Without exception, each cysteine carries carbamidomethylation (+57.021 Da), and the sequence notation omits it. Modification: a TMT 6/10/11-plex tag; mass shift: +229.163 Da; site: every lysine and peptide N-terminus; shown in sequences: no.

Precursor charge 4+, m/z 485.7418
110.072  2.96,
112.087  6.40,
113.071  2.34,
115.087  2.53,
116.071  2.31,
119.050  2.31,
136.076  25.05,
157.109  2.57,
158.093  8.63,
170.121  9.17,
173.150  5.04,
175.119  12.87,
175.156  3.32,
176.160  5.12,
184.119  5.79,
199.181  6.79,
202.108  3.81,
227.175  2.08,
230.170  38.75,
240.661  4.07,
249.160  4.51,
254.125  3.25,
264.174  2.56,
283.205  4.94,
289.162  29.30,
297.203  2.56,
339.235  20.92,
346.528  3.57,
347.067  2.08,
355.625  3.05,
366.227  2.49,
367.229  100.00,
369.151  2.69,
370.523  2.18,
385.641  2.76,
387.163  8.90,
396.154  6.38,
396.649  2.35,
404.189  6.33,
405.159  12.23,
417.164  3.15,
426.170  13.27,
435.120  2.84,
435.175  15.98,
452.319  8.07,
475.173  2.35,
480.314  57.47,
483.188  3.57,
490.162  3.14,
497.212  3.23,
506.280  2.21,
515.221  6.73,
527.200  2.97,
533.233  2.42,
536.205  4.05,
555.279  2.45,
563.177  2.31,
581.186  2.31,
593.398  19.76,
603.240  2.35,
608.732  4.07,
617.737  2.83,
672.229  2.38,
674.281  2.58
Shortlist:
1. HILIYSDVAQEDGGR, carrying a calcium ion in place of two protons (+37.947 Da) at an undetermined site (prob. 90%)
Protein: Myosin-binding protein C, fast-type (Mybpc2, Q5XKE0)
Marked peaks: 110.072 imm H | 112.087 imm R-NH3 | 136.076 imm Y | 157.109 y1-H2O | 158.093 y1-NH3 | 175.119 y1 | 184.119 b1 2+ | 199.181 internal IL-CO | 227.175 internal IL | 230.170 whole tag | 240.661 b2 2+ | 289.162 y3 | 297.203 b3 2+ | 339.235 a1 | 367.229 b1 | 387.163 y4-NH3 | 404.189 y4 | 452.319 a2 | 480.314 b2 | 515.221 y5-H2O | 527.200 y10-H2O 2+ | 533.233 y5 | 536.205 y10 2+ | 555.279 b7 2+ | 593.398 b3 | 608.732 y11-H2O 2+ | 617.737 y11 2+ | 674.281 y12 2+

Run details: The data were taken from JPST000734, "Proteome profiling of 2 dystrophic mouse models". The sample was obtained from Mus musculus. Recorded for this sample: strain: C57BL/6 background; material: tibialis anterior muscle; health: mixed: healthy and Duchenne muscular dystrophy models; time: 16 weeks of age; multiplexed genotypes: wild type, mdx, mdx52 (3 mice each); fraction: IEF fraction 54. Proteins were proteolysed with trypsin. The instrument was Q Exactive, and the fragmentation method was HCD.